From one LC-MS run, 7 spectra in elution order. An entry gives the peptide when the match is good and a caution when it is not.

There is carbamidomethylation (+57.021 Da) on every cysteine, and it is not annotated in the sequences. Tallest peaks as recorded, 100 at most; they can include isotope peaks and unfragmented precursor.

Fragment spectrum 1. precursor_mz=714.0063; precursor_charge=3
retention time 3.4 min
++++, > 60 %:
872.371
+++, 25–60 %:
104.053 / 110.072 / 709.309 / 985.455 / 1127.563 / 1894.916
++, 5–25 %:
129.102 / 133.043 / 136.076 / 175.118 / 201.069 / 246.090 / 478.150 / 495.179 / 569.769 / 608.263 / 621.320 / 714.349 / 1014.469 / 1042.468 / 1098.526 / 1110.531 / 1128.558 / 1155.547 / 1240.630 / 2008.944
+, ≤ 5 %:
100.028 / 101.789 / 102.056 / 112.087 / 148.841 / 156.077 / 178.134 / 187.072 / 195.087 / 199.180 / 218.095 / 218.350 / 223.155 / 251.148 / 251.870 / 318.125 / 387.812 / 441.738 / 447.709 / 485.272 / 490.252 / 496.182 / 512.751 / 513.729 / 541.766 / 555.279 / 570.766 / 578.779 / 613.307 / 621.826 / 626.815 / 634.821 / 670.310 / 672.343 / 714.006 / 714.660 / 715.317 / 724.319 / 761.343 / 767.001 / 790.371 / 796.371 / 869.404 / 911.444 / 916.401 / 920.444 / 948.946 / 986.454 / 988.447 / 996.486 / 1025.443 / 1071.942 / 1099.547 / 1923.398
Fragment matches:
mz,ion
175.118,y(1) +R
495.179,y(3) +CC
608.263,y(4) +L
709.309,y(5) +T
872.371,y(6) +Y
985.455,y(7) +L
1894.916,y(15)
2008.944,y(16) +N
246.090,b(2) +MN
1042.468,b(9)
1155.547,b(10) +L
634.821,b(11)++ +L
318.125,y(2)-NH3
478.150,y(3)-NH3
1025.443,b(9)-NH3
569.769,b(10)-NH3++
218.095,a(2)
1014.469,a(9)
714.006,precursor+++
195.087,int GH
223.155,int HL-CO
251.148,int HL
104.053,Imm-M
110.072,Imm-H
112.087,Imm-R-NH3
133.043,Imm-C(cam)
136.076,Imm-Y
496.182,y(3) M+1
986.454,y(7) M+1
Peptide call: MNGTCRKGHLLYTLCCR
Probability correct: 0.50
Next best: MNGTCRKGHLIYTLCCR (prob. 0.50)

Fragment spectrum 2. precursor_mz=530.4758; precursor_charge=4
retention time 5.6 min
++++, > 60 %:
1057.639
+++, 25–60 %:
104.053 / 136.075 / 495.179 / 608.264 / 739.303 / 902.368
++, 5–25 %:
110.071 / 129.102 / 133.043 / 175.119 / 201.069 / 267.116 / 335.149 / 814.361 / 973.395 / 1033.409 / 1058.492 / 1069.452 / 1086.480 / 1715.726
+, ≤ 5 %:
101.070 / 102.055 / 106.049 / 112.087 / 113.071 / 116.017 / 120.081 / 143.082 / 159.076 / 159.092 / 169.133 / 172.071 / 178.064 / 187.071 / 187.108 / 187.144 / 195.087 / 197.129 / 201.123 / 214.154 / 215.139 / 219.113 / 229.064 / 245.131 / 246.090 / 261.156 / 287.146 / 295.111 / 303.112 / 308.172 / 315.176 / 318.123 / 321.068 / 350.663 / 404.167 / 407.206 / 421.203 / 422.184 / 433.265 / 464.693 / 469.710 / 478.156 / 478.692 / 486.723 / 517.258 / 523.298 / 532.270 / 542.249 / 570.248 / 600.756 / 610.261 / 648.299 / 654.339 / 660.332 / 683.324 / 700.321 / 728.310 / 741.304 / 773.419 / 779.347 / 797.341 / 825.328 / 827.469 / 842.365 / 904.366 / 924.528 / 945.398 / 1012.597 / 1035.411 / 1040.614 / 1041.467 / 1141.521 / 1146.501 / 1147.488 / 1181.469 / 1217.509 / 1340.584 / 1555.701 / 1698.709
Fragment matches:
mz,ion
175.119,y(1) +R
335.149,y(2) +C
495.179,y(3) +C
608.264,y(4) +L
739.303,y(5) +M
902.368,y(6) +Y
1033.409,y(7) +M
1146.501,y(8) +L
1340.584,y(10) +GH
1555.701,y(12) +SK
1715.726,y(13) +C
246.090,b(2) +MN
303.112,b(3) +G
973.395,b(9)
1086.480,b(10) +L
1217.509,b(11) +M
318.123,y(2)-NH3
478.156,y(3)-NH3
1698.709,y(13)-NH3
229.064,b(2)-NH3
478.692,b(9)-NH3++
1069.452,b(10)-NH3
600.756,b(11)-NH3++
945.398,a(9)
1058.492,a(10)
159.076,int GT
172.071,int NG
195.087,int GH
245.131,int LM
267.116,int MY-CO
295.111,int MY
308.172,int GHL
321.068,int CC
104.053,Imm-M
110.071,Imm-H
112.087,Imm-R-NH3
133.043,Imm-C(cam)
136.075,Imm-Y
Peptide call: MNGTCSKGHLMYMLCCR
Probability correct: 0.99

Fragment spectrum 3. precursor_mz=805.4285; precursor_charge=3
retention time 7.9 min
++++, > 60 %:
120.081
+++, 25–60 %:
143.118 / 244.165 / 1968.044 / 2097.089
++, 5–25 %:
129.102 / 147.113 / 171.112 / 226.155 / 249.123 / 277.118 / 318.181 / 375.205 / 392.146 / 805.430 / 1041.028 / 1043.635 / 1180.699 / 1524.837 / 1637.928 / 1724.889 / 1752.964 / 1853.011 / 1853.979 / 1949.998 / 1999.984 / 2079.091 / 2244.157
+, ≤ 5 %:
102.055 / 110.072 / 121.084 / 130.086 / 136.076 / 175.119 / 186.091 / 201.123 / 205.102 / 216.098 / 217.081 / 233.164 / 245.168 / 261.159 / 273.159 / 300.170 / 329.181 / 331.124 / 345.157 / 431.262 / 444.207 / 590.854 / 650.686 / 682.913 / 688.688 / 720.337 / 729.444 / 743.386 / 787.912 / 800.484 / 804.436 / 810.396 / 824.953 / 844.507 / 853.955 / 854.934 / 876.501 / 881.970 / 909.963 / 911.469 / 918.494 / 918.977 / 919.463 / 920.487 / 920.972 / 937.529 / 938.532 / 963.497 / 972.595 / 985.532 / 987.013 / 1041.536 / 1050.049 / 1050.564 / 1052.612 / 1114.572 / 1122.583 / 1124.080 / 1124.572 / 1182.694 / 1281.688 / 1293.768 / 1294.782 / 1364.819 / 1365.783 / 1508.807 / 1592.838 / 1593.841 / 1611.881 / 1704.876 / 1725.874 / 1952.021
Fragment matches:
mz,ion
147.113,y(1) +K
244.165,y(2) +P
375.205,y(3) +M
844.507,y(7)
972.595,y(8) +K
1043.635,y(9) +A
1180.699,y(10) +H
590.854,y(10)++
1293.768,y(11) +I
1364.819,y(12) +A
682.913,y(12)++
1524.837,y(13) +C
1637.928,y(14) +L
876.501,y(15)++ +N
1853.011,y(16) +T
1968.044,y(17) +D
2097.089,y(18) +E
2244.157,y(19) +F
1122.583,y(19)++
171.112,b(2) +GL
318.181,b(3) +F
129.102,y(1)-H2O
130.086,y(1)-NH3
226.155,y(2)-H2O
918.494,y(16)-NH3++
2079.091,y(18)-H2O
300.170,b(3)-H2O
854.934,b(15)-H2O++
143.118,a(2)
805.430,precursor+++
201.123,int VT
216.098,int TN
217.081,int DT
233.164,int LF-CO
249.123,int FE-CO
261.159,int LF
277.118,int FE
329.181,int TNL
331.124,int DTN
345.157,int LCA
392.146,int FED
444.207,int DTNL
102.055,Imm-E
110.072,Imm-H
120.081,Imm-F
121.084,Imm-F M+1
245.168,y(2) M+1
1294.782,y(11) M+1
Peptide call: GLFEDTNLCAIHAKRVTIMPK
Probability correct: 0.99

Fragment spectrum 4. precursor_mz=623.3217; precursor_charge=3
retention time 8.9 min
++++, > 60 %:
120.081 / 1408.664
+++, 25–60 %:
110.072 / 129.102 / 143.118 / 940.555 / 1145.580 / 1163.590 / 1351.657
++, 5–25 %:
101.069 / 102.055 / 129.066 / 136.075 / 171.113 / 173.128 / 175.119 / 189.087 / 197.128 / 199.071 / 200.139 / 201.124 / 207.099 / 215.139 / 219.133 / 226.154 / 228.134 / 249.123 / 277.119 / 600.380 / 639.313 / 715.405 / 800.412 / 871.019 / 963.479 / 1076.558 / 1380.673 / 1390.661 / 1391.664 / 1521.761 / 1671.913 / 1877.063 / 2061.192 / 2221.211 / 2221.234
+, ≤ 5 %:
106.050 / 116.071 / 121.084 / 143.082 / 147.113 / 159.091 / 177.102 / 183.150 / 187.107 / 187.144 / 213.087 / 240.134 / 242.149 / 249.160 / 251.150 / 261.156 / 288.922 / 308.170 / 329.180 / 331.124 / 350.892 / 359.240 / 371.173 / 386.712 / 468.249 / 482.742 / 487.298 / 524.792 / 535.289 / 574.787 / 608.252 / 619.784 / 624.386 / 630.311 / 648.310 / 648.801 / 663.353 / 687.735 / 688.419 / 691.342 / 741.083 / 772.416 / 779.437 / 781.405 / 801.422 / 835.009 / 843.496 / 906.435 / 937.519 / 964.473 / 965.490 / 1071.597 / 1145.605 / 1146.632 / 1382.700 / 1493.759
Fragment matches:
mz,ion
106.050,y(1) +S
219.133,y(2) +I
171.113,b(2) +LG
308.170,b(3) +H
663.353,b(6) +NQL
800.412,b(7) +H
963.479,b(8) +Y
1076.558,b(9) +L
1163.590,b(10) +S
1351.657,b(12) +MG
1408.664,b(13) +G
1521.761,b(14) +L
201.124,y(2)-H2O
329.180,y(3)-H2O
1145.580,b(10)-H2O
639.313,b(11)-NH3++
1390.661,b(13)-H2O
143.118,a(2)
772.416,a(7)
1380.673,a(13)
1493.759,a(14)
228.134,int GGL
242.149,int QL
251.150,int LH
101.069,Imm-Q
110.072,Imm-H
136.075,Imm-Y
801.422,b(7) M+1
1391.664,b(13)-H2O M+1
Peptide call: LGHNQLHYLSMGGLQIS
Probability correct: 0.99

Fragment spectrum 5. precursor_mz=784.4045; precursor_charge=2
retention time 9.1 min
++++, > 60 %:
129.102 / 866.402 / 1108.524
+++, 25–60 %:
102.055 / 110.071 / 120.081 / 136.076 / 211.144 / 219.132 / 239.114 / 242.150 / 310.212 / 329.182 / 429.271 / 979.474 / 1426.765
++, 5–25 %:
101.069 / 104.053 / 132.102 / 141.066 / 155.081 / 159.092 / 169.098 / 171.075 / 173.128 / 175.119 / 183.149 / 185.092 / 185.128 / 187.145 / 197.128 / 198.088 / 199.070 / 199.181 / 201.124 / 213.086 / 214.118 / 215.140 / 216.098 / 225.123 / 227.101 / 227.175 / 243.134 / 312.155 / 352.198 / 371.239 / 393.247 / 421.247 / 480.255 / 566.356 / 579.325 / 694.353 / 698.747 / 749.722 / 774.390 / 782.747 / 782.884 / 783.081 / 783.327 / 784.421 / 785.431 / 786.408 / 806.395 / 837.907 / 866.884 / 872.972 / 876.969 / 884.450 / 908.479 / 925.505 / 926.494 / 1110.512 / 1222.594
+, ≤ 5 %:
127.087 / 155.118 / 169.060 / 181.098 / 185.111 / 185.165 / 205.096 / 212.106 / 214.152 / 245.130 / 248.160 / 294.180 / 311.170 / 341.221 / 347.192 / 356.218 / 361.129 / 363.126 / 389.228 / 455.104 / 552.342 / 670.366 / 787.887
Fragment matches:
mz,ion
132.102,y(1) +I
219.132,y(2) +S
347.192,y(3) +Q
239.114,b(2) +TH
352.198,b(3) +L
480.255,b(4) +Q
579.325,b(5) +V
694.353,b(6) +D
866.402,b(8) +GD
979.474,b(9) +L
1108.524,b(10) +E
201.124,y(2)-H2O
329.182,y(3)-H2O
356.218,int LEL
102.055,Imm-E
110.071,Imm-H
Peptide call: THLQVDGDLELQSI
Probability correct: 0.99

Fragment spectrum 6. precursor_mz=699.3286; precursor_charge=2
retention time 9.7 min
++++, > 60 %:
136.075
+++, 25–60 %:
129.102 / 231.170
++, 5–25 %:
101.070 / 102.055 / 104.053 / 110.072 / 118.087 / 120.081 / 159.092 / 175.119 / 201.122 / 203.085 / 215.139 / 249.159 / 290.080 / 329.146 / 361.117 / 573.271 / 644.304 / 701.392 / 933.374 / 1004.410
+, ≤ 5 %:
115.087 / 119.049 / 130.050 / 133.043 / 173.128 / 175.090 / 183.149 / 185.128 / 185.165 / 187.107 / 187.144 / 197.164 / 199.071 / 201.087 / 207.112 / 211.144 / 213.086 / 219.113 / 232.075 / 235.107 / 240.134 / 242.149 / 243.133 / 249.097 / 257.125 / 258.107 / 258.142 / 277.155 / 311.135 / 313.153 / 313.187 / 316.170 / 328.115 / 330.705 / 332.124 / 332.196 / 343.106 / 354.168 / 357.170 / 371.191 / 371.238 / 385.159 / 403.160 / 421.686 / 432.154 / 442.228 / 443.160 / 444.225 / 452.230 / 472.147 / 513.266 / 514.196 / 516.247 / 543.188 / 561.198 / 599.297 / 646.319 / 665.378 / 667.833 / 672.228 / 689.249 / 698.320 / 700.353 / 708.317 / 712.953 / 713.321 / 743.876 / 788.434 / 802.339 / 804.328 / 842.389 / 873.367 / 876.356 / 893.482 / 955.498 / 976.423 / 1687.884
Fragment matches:
mz,ion
118.087,y(1) +V
231.170,y(2) +L
203.085,b(2) +MA
316.170,b(3) +L
444.225,b(4) +Q
573.271,b(5) +E
644.304,b(6) +A
804.328,b(7) +C
933.374,b(8) +E
1004.410,b(9) +A
175.090,a(2)
976.423,a(9)
311.135,int QEA-H2O
313.187,int ALQ
329.146,int QEA
343.106,int EAC-H2O
361.117,int EAC
371.191,int LQE
432.154,int ACEA
442.228,int ALQE
101.070,Imm-Q
102.055,Imm-E
104.053,Imm-M
133.043,Imm-C(cam)
136.075,Imm-Y
Peptide call: MALQEACEAYLV
Probability correct: 0.99

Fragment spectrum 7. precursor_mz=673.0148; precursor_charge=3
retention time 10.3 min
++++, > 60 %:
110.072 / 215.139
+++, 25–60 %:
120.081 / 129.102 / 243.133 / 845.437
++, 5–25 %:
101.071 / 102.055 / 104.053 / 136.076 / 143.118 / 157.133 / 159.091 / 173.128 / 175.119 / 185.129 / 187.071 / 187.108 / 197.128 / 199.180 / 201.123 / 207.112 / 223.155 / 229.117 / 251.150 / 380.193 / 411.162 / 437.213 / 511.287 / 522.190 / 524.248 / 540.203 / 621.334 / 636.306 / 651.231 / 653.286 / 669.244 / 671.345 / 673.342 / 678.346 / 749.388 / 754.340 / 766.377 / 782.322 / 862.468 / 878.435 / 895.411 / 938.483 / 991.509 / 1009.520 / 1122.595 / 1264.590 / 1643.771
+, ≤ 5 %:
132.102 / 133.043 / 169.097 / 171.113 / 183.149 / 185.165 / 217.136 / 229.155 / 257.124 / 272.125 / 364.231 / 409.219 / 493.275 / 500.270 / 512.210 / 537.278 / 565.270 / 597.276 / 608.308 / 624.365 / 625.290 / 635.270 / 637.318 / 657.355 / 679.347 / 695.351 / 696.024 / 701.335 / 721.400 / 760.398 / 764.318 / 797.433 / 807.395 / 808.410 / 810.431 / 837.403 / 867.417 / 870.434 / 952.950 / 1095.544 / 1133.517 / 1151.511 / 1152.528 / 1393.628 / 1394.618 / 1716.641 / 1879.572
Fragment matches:
mz,ion
132.102,y(1) +I
511.287,y(4) +HLE
624.365,y(5) +L
810.431,y(7) +GE
938.483,y(9) +GA
1009.520,y(10) +A
1122.595,y(11) +I
243.133,b(2) +IE
782.322,b(7)
895.411,b(8) +I
1264.590,b(13)
1393.628,b(14) +E
1643.771,b(16) +LH
493.275,y(4)-H2O
991.509,y(10)-H2O
764.318,b(7)-H2O
215.139,a(2)
867.417,a(8)
257.124,int AGAG
364.231,int HII
102.055,Imm-E
110.072,Imm-H
Peptide call: IEESGEHIIAGAGELHLEI
Probability correct: 0.98

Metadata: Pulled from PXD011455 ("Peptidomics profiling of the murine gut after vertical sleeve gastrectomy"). In terms of species, the sample is from Mus musculus. Conditions of this sample: extract: 80% acetonitrile supernatant, HLB solid phase extraction, reduced and alkylated peptides. There was no protease digestion in this experiment. Measured on Q Exactive.